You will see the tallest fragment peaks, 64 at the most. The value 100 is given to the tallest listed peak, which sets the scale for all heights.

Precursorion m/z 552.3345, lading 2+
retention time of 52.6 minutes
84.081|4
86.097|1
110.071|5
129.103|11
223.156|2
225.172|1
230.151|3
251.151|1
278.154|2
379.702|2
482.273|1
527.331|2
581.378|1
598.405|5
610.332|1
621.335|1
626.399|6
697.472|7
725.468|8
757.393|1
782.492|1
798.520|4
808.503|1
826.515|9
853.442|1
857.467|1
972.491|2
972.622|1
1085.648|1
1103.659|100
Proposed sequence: RILSGVVTKM 90%
PTMs: none | Molecular formula: C48H90N14O13S | Precursor mass error: +1.1 ppm | Cleavages seen: 4 of 9 | Neutral mass: 1102.654 Da | Order not shown by the fragments: R1-G5, K9-M10
Annotated peaks: 84.081 (imm. K-17); 86.097 (imm. L/I); 278.154 (y2); 527.331 (b5); 598.405 (a6); 626.399 (b6); 697.472 (a7); 725.468 (b7); 798.520 (a8); 808.503 (b8-18); 826.515 (b8); 1103.659 (p)

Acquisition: The sample under study is from Homo sapiens. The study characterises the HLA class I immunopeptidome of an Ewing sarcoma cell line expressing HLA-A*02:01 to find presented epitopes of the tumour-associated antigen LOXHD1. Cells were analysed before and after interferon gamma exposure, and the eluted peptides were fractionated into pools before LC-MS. Sample conditions: run type: fraction series; strain: SK-N-MC expressing HLA-A*02:01; material: cells; health: Ewing sarcoma; treatment: untreated; extract: HLA class I peptides (bb7.2 immunoprecipitation); fraction: 10. Digestion protocol: none (no protease). The data come from Orbitrap Fusion.